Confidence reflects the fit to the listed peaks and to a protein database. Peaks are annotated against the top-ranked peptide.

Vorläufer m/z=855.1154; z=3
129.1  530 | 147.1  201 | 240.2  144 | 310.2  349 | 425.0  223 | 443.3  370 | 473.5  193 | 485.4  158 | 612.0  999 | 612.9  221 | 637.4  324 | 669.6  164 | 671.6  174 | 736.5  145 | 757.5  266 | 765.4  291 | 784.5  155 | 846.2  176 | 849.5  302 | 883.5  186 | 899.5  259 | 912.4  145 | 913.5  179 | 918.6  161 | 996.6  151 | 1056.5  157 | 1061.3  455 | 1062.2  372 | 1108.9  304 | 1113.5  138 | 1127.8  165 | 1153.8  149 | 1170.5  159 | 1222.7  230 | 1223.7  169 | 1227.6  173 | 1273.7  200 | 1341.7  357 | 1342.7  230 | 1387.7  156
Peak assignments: 147.1 = y1 +K, 310.2 = y2 +Y, 736.5 = y6, 883.5 = y7 +F, 996.6 = y8 +L, 1222.7 = y10 +PE, 612.0 = y10++, 669.6 = y11++ +D, 1061.3 = y18++, 1153.8 = y20++ +GK, 443.3 = b4, 1341.7 = b12, 671.6 = b12++, 784.5 = b14++ +PE, 1127.8 = b20++, 129.1 = y1-H2O, 240.2 = b2-H2O, 849.5 = prec-H2O+++, 1223.7 = y10 isotope, 1342.7 = b12 isotope
Rank 1: KEGKPTIVEEDDPELFKQAVYK
Est. probability: 90%
Modifications: none | Molecular formula: C116H183N27O38 | Monoisotopic mass: 2562.3217 Da | Error: +1.0 ppm | Bonds covered: 9 of 21 | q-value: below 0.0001 | Source protein: DnaJ homolog subfamily C member 8 (DNAJC8, O75937) | Measured neutral mass: 2562.324 Da | Residues the ladder does not order: K1-E2, G3-K4, P5-D11, P13-E14, K17-V20

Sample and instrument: Source organism: Homo sapiens. Protease used: trypsin. Precursors were fragmented using HCD; instrument: Orbitrap Fusion. Fragment m/z values are accurate only to about 0.5.